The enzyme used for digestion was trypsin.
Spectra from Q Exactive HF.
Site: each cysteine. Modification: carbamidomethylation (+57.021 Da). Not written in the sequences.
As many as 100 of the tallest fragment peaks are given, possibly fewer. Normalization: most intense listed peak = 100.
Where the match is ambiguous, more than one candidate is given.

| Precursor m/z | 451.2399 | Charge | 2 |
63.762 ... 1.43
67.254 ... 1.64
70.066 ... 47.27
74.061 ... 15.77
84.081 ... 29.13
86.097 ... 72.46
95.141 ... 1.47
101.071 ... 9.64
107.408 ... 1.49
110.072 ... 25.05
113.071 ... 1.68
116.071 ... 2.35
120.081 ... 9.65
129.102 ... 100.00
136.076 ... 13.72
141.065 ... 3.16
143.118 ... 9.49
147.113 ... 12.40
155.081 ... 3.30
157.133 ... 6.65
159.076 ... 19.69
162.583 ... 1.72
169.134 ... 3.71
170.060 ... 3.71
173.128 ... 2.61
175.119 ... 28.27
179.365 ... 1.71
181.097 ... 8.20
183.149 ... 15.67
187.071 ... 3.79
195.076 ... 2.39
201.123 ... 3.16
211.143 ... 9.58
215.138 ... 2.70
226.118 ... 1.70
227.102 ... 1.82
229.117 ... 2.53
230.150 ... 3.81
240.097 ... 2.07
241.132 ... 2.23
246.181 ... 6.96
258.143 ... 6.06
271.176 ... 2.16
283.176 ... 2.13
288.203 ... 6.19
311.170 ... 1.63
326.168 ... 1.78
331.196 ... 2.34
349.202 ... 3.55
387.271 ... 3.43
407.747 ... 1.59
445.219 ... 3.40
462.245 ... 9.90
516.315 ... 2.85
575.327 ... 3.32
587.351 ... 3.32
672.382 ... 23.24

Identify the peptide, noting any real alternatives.
DAQAEVIR (confidence 0.99)

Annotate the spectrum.
| m/z | ion |
|---|---|
| 86.097 | imm. L/I |
| 101.071 | imm. Q |
| 159.076 | a2 |
| 175.119 | y1 |
| 187.071 | b2 |
| 271.176 | y2-NH3 |
| 288.203 | y2 |
| 349.202 | y6-H2O(2+) |
| 387.271 | y3 |
| 516.315 | y4 |
| 587.351 | y5 |

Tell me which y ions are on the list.
y1, y2, y3, y4 and y5.

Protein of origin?
F-actin-capping protein subunit beta (CAP2, P13517), residues 275 to 282.